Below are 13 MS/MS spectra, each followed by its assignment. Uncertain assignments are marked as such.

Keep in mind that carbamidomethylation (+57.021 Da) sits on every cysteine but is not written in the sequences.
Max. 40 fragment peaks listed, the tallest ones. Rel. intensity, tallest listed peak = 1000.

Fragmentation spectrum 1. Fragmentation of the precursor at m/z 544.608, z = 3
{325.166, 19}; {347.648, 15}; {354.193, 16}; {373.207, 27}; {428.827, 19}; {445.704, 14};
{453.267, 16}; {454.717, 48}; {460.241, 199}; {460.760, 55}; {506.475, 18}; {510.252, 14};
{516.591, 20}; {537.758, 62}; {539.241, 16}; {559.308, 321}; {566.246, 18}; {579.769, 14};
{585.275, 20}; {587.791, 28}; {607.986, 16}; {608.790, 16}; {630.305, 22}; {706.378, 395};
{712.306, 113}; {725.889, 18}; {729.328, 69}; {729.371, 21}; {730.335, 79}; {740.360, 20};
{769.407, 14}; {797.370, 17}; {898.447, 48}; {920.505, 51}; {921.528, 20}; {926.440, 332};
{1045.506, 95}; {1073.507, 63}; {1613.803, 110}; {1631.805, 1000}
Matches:
1. GTHTWEK[hydroxyisobutyryl]FVSPEK: about even, 40%
Labelled peaks:
m/z 373.207: y3+
m/z 460.241: y4+
m/z 559.308: y5+
m/z 706.378: y6+
m/z 920.505: y7+
m/z 460.760: y7++
m/z 712.306: b6+
m/z 926.440: b7+
m/z 1073.507: b8+
m/z 630.305: b10++
m/z 347.648: b6-H2O++
m/z 454.717: b7-H2O++
m/z 898.447: a7+
m/z 1045.506: a8+
m/z 1631.805: parent+

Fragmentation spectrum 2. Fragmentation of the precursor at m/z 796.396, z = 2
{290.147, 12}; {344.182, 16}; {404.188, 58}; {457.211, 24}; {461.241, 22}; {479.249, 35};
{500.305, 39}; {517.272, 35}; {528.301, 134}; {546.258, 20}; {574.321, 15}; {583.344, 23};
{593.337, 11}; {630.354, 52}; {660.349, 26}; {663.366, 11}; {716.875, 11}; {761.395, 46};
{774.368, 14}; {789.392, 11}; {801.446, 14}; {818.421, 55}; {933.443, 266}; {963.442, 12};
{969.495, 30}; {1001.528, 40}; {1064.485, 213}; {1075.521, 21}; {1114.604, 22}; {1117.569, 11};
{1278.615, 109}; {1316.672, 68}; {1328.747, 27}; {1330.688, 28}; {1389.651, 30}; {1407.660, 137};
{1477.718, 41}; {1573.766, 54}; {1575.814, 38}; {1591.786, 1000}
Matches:
1. AIEK[hydroxyisobutyryl]MN[Deamidated]GMLLNDR: about even, 40%
Labelled peaks:
m/z 290.147: y2+
m/z 404.188: y3+
m/z 517.272: y4+
m/z 630.354: y5+
m/z 761.395: y6+
m/z 818.421: y7+
m/z 933.443: y8+
m/z 1064.485: y9+
m/z 1278.615: y10+
m/z 1407.660: y11+
m/z 528.301: b4+
m/z 774.368: b6+
m/z 1075.521: b9+
m/z 1389.651: y11-H2O+
m/z 500.305: a4+
m/z 1591.786: parent+
m/z 344.182: internal-EK[hydroxyisobutyryl]

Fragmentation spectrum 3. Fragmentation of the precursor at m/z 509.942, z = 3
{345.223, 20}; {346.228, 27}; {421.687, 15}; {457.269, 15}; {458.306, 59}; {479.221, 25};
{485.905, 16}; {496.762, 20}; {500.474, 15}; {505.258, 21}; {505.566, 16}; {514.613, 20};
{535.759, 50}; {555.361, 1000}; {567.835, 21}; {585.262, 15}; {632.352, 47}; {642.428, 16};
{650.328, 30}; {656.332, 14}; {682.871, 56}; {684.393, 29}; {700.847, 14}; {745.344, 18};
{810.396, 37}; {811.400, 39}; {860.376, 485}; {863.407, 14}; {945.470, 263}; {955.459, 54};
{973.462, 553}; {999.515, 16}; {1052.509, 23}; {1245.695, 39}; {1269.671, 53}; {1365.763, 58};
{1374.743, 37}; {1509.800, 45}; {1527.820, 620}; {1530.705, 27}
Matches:
1. YTEHK[hydroxyisobutyryl]DIPLGIR: highly likely, 90%
Explained intensity: 84% | From protein: Nuclear protein localization protein 4 homolog (Nploc4, P60670) | Protein positions: 256-267
Labelled peaks:
m/z 345.223: y3+
m/z 458.306: y4+
m/z 555.361: y5+
m/z 567.835: y9++
m/z 632.352: y10++
m/z 682.871: y11++
m/z 745.344: b5+
m/z 860.376: b6+
m/z 973.462: b7+
m/z 535.759: b8++
m/z 1245.695: y10-H2O+
m/z 421.687: b6-H2O++
m/z 955.459: b7-H2O+
m/z 1052.509: b8-H2O+
m/z 945.470: a7+
m/z 1527.820: parent+

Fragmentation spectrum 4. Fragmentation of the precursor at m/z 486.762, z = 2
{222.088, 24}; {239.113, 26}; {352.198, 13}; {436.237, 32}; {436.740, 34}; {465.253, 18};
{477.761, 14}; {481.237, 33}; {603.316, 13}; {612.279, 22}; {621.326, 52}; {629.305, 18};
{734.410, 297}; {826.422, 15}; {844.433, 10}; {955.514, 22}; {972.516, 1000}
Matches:
1. THLEMK[hydroxyisobutyryl]K: highly likely, 90%
Explained intensity: 94% | From protein: Allograft inflammatory factor 1-like (Aif1l, Q9EQX4) | Protein positions: 84-90
Labelled peaks:
m/z 621.326: y4+
m/z 734.410: y5+
m/z 436.237: y6++
m/z 239.113: b2+
m/z 352.198: b3+
m/z 481.237: b4+
m/z 612.279: b5+
m/z 603.316: y4-H2O+
m/z 477.761: parent-H2O++
m/z 972.516: parent+
m/z 436.740: y6++ isotope

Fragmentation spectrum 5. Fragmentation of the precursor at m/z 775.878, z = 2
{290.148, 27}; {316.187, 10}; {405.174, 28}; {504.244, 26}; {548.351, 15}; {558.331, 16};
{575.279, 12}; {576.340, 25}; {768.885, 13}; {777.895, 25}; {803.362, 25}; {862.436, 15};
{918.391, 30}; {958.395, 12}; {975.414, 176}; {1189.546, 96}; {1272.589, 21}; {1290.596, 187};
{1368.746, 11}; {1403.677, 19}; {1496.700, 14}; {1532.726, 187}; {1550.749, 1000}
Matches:
1. FLTK[hydroxyisobutyryl]GDNNAVDDR: highly likely, 90%
Explained intensity: 86% | From protein: Signal peptidase complex catalytic subunit SEC11A (Sec11a, Q9R0P6) | Protein positions: 111-123
Labelled peaks:
m/z 290.148: y2+
m/z 405.174: y3+
m/z 504.244: y4+
m/z 575.279: y5+
m/z 803.362: y7+
m/z 918.391: y8+
m/z 975.414: y9+
m/z 1189.546: y10+
m/z 1290.596: y11+
m/z 1403.677: y12+
m/z 576.340: b4+
m/z 862.436: b7+
m/z 958.395: y9-NH3+
m/z 1272.589: y11-H2O+
m/z 558.331: b4-H2O+
m/z 1550.749: parent+

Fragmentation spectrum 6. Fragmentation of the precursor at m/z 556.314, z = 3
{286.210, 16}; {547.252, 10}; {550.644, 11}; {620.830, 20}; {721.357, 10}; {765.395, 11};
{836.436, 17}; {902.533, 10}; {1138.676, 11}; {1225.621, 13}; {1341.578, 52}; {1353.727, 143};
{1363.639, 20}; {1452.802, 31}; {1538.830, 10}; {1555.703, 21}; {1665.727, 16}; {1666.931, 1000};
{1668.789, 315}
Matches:
1. K[hydroxyisobutyryl]VIQYLAHVASSHK: about even, 40%
Labelled peaks:
m/z 765.395: y7+
m/z 836.436: y8+
m/z 620.830: y11++
m/z 1353.727: y12+
m/z 1452.802: y13+
m/z 902.533: b7+
m/z 1138.676: b9+
m/z 286.210: a2+
m/z 550.644: parent-NH3+++
m/z 1666.931: parent+

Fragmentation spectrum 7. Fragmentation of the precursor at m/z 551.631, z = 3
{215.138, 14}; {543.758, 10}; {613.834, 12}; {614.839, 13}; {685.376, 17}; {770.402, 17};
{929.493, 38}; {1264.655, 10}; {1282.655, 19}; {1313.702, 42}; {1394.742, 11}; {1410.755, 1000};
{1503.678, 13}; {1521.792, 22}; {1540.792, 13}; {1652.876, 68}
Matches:
1. LEPSNK[hydroxyisobutyryl]TIHAELSK: less likely, 30%
2. LEPSNKTIHAELSK[hydroxyisobutyryl]: less likely, 5%
Labelled peaks (first sequence):
m/z 613.834: y10++
m/z 1313.702: y11+
m/z 1410.755: y12+
m/z 770.402: y13++
m/z 1521.792: y13-H2O+
m/z 215.138: a2+
m/z 1652.876: parent+

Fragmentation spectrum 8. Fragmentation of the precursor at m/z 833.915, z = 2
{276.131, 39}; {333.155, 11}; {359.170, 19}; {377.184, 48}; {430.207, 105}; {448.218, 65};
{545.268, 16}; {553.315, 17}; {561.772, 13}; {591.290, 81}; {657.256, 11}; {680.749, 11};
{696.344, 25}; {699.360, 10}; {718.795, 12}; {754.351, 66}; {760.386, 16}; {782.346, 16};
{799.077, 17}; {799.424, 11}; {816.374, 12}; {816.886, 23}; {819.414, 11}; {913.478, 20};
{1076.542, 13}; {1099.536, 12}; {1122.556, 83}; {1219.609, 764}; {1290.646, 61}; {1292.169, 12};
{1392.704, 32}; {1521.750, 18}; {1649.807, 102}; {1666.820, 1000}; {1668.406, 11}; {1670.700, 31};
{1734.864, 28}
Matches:
1. FQTAPPGK[hydroxyisobutyryl]YPN[Deamidated]GFR: about even, 40%
Labelled peaks:
m/z 591.290: y5+
m/z 754.351: y6+
m/z 1122.556: y9+
m/z 561.772: y9++
m/z 1219.609: y10+
m/z 1290.646: y11+
m/z 696.344: y12++
m/z 760.386: y13++
m/z 276.131: b2+
m/z 377.184: b3+
m/z 448.218: b4+
m/z 545.268: b5+
m/z 913.478: b8+
m/z 1076.542: b9+
m/z 359.170: b3-H2O+
m/z 430.207: b4-H2O+
m/z 1666.820: parent+

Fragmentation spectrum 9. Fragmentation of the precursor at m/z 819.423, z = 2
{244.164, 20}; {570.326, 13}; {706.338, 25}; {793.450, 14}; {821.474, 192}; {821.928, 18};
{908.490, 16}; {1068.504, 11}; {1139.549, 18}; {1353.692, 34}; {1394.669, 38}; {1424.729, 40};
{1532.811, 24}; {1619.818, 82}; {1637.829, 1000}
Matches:
1. NVAK[hydroxyisobutyryl]ACDEGHIIPK: about even, 40%
Labelled peaks:
m/z 244.164: y2+
m/z 793.450: y7+
m/z 908.490: y8+
m/z 1068.504: y9+
m/z 1139.549: y10+
m/z 1353.692: y11+
m/z 1424.729: y12+
m/z 570.326: b5+
m/z 1394.669: b12+
m/z 1637.829: parent+

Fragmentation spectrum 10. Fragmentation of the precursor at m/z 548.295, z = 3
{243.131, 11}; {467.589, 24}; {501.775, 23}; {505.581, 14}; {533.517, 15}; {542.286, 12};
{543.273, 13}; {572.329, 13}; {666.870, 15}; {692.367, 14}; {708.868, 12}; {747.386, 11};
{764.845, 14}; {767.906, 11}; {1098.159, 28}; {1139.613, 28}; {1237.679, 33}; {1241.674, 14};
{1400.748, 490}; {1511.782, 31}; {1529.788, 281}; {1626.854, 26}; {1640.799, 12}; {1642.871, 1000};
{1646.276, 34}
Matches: not identified

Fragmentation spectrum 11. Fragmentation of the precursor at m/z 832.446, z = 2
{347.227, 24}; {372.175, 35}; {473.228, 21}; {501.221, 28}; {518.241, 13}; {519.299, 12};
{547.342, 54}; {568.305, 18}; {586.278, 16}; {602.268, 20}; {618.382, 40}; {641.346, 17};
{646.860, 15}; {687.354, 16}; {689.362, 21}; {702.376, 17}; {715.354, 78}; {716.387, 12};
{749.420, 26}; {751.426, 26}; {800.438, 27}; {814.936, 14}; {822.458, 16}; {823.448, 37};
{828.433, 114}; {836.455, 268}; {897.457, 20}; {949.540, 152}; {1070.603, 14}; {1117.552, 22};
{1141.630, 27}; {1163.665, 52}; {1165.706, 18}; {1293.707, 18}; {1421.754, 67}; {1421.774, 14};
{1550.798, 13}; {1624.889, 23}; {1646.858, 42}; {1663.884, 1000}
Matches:
1. IEEEK[hydroxyisobutyryl]ISMASLLSK: highly likely, 90%
Explained intensity: 87% | From protein: Solute carrier family 12 member 1 (Slc12a1, P55014) | Protein positions: 948-961
Labelled peaks:
m/z 347.227: y3+
m/z 547.342: y5+
m/z 618.382: y6+
m/z 749.420: y7+
m/z 836.455: y8+
m/z 949.540: y9+
m/z 1163.665: y10+
m/z 646.860: y11++
m/z 1421.754: y12+
m/z 1550.798: y13+
m/z 372.175: b3+
m/z 501.221: b4+
m/z 715.354: b5+
m/z 828.433: b6+
m/z 1117.552: b9+
m/z 702.376: y12-H2O++
m/z 897.457: b7-H2O+
m/z 473.228: a4+
m/z 687.354: a5+
m/z 800.438: a6+
m/z 823.448: parent-H2O++
m/z 1663.884: parent+
m/z 602.268: internal-EEEK[hydroxyisobutyryl]

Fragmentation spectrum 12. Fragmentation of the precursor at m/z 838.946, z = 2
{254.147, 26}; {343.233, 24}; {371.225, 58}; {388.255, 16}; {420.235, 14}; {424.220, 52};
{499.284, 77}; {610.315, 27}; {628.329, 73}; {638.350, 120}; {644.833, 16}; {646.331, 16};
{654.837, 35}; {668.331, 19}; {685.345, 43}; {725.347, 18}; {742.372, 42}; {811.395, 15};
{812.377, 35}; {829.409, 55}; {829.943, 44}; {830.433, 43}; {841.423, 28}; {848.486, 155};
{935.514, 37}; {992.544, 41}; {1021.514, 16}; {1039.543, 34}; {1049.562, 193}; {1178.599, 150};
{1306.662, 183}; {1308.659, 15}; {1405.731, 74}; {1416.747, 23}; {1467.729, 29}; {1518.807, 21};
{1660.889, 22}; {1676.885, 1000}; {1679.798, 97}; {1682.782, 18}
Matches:
1. GTLVQEGGSPIK[hydroxyisobutyryl]YNK: highly likely, 90%
Explained intensity: 90% | From protein: Succinyl-CoA:3-ketoacid coenzyme A transferase 1, mitochondrial (Oxct1, Q9D0K2) | Protein positions: 162-176 | Termini: one end was not made by the enzyme
Labelled peaks:
m/z 424.220: y3+
m/z 638.350: y4+
m/z 848.486: y6+
m/z 935.514: y7+
m/z 992.544: y8+
m/z 1049.562: y9+
m/z 1178.599: y10+
m/z 1306.662: y11+
m/z 1405.731: y12+
m/z 1518.807: y13+
m/z 371.225: b4+
m/z 499.284: b5+
m/z 628.329: b6+
m/z 685.345: b7+
m/z 742.372: b8+
m/z 829.409: b9+
m/z 1039.543: b11+
m/z 1416.747: b13+
m/z 644.833: y11-H2O++
m/z 254.147: b3-H2O+
m/z 610.315: b6-H2O+
m/z 668.331: b7-NH3+
m/z 725.347: b8-NH3+
m/z 811.395: b9-H2O+
m/z 812.377: b9-NH3+
m/z 1021.514: b11-H2O+
m/z 343.233: a4+
m/z 829.943: parent-H2O++
m/z 830.433: parent-NH3++
m/z 1676.885: parent+

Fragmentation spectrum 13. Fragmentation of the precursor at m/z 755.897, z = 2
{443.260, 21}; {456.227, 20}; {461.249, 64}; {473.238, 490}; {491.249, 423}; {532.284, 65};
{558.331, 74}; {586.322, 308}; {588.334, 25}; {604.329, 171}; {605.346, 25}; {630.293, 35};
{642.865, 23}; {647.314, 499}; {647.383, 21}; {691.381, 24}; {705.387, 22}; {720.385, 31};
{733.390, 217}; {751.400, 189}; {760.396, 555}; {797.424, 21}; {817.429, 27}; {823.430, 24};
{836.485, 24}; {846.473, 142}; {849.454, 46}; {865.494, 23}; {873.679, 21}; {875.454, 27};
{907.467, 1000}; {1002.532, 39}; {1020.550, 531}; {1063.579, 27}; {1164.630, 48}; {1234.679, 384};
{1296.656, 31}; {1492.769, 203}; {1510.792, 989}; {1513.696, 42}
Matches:
1. EFK[hydroxyisobutyryl]IFIDAQWK: highly likely, 90%
Explained intensity: 88% | From protein: UDP-glucuronosyltransferase 1A7 (Ugt1a7, Q6ZQM8) | Protein positions: 89-99
Labelled peaks:
m/z 461.249: y3+
m/z 532.284: y4+
m/z 647.314: y5+
m/z 760.396: y6+
m/z 907.467: y7+
m/z 1020.550: y8+
m/z 1234.679: y9+
m/z 691.381: y10++
m/z 491.249: b3+
m/z 604.329: b4+
m/z 751.400: b5+
m/z 630.293: y5-NH3+
m/z 1002.532: y8-H2O+
m/z 473.238: b3-H2O+
m/z 586.322: b4-H2O+
m/z 733.390: b5-H2O+
m/z 846.473: b6-H2O+
m/z 1510.792: parent+

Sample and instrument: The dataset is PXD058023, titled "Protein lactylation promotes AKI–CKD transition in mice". Origin (species): Mus musculus. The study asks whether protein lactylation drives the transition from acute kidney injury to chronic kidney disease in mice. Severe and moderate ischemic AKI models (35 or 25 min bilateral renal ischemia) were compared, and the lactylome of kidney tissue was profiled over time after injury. Protein digestion was performed with trypsin. Data were collected on timsTOF Pro. Fragment peaks have been charge-reduced to 1+ wherever their charge could be determined.